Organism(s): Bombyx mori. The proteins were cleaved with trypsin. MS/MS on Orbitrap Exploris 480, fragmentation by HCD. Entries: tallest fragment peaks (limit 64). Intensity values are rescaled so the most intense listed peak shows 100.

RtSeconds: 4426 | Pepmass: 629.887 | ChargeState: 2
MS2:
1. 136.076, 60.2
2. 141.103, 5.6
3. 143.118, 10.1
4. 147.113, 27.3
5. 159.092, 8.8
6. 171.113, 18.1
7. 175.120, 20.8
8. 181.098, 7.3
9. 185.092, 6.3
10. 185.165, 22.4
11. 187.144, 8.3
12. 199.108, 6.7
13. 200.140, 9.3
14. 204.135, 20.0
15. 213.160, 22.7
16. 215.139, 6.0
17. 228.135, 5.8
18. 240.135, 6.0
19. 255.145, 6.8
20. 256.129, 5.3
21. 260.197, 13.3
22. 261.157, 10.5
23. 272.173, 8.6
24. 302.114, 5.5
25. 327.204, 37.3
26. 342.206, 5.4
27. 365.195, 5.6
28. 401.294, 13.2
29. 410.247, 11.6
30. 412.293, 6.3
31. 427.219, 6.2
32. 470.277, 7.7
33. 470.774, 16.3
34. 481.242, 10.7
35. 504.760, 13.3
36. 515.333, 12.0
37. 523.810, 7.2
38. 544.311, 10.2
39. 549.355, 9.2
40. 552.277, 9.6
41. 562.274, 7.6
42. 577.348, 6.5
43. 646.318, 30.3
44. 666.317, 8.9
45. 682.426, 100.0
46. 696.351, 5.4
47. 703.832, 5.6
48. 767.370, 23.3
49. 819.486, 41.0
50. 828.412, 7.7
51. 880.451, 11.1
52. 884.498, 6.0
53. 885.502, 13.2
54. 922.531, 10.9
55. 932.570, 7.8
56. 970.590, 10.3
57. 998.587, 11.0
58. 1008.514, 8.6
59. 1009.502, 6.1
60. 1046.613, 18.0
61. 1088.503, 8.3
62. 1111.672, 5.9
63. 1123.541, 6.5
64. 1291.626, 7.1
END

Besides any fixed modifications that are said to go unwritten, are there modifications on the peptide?
No modifications to list.

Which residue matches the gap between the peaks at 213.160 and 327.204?
For a gap of 114.044, the match is asparagine (N), with residue mass 114.043.

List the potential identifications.
LVNIHPSLLPR, 0.99

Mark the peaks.
y1 at 175.120, a2 at 185.165, b2 at 213.160, y2-NH3 at 255.145, y2 at 272.173, b3 at 327.204, internal NIH at 365.195, y7(2+) at 410.247, y9(2+) at 523.810, a5 at 549.355, b5 at 577.348, y6 at 682.426, y7 at 819.486, y8 at 932.570, y9 at 1046.613

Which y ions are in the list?
y1, y2, y6, y7, y8 and y9.

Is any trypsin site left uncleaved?
Missed sites: 0.

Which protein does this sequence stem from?
Trifunctional purine biosynthetic protein adenosine-3 (A0A8R1WJ54), residues 1267 to 1277.